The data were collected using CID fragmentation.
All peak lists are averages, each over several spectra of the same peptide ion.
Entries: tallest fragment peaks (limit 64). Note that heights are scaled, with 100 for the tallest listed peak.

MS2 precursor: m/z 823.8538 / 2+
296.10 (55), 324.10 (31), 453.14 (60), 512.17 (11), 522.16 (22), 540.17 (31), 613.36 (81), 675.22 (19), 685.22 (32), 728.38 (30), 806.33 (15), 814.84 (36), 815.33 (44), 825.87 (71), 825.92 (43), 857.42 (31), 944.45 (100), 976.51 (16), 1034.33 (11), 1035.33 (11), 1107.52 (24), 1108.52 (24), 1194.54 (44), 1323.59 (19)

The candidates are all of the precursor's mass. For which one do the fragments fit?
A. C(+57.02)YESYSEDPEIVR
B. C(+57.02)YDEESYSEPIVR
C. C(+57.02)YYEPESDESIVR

C(+57.02)YESYSEDPEIVR (A).

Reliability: 99%
Matched peaks:
ion	m/z
a2	296.10
b2	324.10
b3	453.14
a4	512.17
b4-H2O	522.16
b4	540.17
y5	613.36
b5-H2O	685.22
y6	728.38
precursor-H2O++	814.84
precursor-NH3++	815.33
y7	857.42
y8	944.45
b8	1034.33
b8 13C	1035.33
y9	1107.52
y9 13C	1108.52
y10	1194.54
y11	1323.59